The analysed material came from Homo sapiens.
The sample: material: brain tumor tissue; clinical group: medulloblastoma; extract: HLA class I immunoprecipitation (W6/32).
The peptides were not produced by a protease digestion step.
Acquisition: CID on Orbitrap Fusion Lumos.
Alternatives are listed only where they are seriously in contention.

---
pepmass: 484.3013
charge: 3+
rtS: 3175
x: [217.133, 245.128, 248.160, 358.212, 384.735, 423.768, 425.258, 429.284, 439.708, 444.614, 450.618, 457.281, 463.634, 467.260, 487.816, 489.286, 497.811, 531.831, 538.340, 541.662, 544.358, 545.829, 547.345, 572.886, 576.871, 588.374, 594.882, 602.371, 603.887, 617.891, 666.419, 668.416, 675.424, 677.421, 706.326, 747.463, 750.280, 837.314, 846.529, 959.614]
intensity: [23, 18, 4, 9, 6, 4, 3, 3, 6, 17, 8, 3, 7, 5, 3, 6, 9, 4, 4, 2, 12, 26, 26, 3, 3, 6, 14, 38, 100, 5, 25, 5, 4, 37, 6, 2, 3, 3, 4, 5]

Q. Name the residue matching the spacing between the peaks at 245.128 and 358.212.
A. With a residue mass of 113.084, leucine or isoleucine (L/I) matches the gap of 113.084.

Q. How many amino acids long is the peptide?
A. 12 residues long.

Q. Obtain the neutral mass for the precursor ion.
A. Subtract 1.00728 from the m/z and multiply the result by 3: 1449.882 Da.

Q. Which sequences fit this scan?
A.
1. PFLVVRHQLLKT: very strong

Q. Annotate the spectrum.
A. a2 (217.133), b2 (245.128), y2 (248.160), b3 (358.212), b7^2 (425.258), a4 (429.284), b4 (457.281), b8^2 (489.286), y8^2 (497.811), b5-H2O (538.340), b9^2 (545.829), y9^2 (547.345), y10-H2O^2 (594.882), b10^2 (602.371), y10^2 (603.887), b11^2 (666.419), y11-H2O^2 (668.416), y11^2 (677.421)

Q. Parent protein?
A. Cytochrome c oxidase subunit 7C, mitochondrial (COX7C, P15954), residues 52 to 63.

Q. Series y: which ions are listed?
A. y2, y8, y9, y10 and y11.